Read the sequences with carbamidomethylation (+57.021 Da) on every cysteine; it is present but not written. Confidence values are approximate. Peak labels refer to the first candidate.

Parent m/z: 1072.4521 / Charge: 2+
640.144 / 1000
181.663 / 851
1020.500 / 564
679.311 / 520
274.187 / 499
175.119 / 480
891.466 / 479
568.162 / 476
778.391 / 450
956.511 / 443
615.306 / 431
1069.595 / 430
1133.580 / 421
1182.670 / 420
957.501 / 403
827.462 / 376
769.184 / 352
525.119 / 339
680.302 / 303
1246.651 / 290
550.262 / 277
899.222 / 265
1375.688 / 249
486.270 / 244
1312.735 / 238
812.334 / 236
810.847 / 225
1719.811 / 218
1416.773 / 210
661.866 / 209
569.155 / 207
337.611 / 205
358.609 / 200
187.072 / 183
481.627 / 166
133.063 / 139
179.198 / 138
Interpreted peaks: [(175.119, "y1+"), (274.187, "y2+"), (550.262, "y4+"), (679.311, "y5+"), (778.391, "y6+"), (891.466, "y7+"), (1020.500, "y8+"), (1133.580, "y9+"), (1246.651, "y10+"), (1375.688, "y11+"), (187.072, "b2+"), (525.119, "b5+"), (640.144, "b6+"), (769.184, "b7+"), (486.270, "y4-CH4SO+"), (615.306, "y5-CH4SO+"), (827.462, "y7-CH4SO+"), (1069.595, "y9-CH4SO+"), (1182.670, "y10-CH4SO+")]
Likeliest peptide: ADAVDDEELLELVEM[+15.9949]EVR, carrying an iron(III) ion in place of three protons (+52.911 Da) at an undetermined site [0.90]
Source protein: Elongation factor Tu (tuf, P9WNN1); Position in protein: 140-157; Species: Mycobacterium tuberculosis; Neutral mass: 2142.890 Da

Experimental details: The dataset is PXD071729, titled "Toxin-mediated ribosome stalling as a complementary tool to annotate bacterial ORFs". Sample organism: Mycobacterium tuberculosis H37Rv. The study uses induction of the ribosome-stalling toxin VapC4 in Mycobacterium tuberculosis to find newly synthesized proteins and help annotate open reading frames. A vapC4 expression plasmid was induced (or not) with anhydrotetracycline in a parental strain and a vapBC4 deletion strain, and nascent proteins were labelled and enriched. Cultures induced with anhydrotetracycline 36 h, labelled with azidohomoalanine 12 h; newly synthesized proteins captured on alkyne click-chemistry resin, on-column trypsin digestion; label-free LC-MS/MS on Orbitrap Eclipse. Digestion was done with trypsin. Acquisition was done on Orbitrap Eclipse.